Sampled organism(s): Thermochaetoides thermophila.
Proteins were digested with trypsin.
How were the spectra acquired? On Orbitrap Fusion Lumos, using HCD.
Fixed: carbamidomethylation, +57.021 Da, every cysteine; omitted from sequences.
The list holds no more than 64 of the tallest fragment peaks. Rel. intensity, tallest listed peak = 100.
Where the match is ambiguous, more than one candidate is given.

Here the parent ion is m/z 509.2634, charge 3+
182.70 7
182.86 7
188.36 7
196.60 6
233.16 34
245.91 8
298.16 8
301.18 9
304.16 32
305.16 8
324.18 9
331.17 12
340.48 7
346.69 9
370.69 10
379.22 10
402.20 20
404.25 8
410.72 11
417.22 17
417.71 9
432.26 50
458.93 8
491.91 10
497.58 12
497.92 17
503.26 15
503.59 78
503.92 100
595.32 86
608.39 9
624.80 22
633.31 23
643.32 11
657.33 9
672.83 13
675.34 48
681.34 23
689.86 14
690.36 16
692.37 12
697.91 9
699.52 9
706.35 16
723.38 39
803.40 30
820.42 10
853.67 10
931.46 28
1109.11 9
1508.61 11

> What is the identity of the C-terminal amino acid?
That is arginine (R).

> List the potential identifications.
FLREEQQYKER
Confidence: firm, 99%
Alternative assignments: n/a

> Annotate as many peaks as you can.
[(233.16, "a(2)"), (298.16, "y(4)++"), (304.16, "y(2)"), (402.20, "b(6)++"), (417.22, "y(6)-H2O++"), (417.71, "y(6)-NH3++"), (432.26, "y(3)"), (503.26, "parent-H2O+++"), (503.59, "parent-NH3+++"), (503.92, "parent-NH3+++ isotope"), (595.32, "y(4)"), (624.80, "y(9)-NH3++"), (633.31, "y(9)++"), (657.33, "b(5)-H2O"), (675.34, "b(5)"), (681.34, "y(10)-NH3++"), (689.86, "y(10)++"), (690.36, "y(10)++ isotope"), (706.35, "y(5)-NH3"), (723.38, "y(5)"), (803.40, "b(6)"), (931.46, "b(7)")]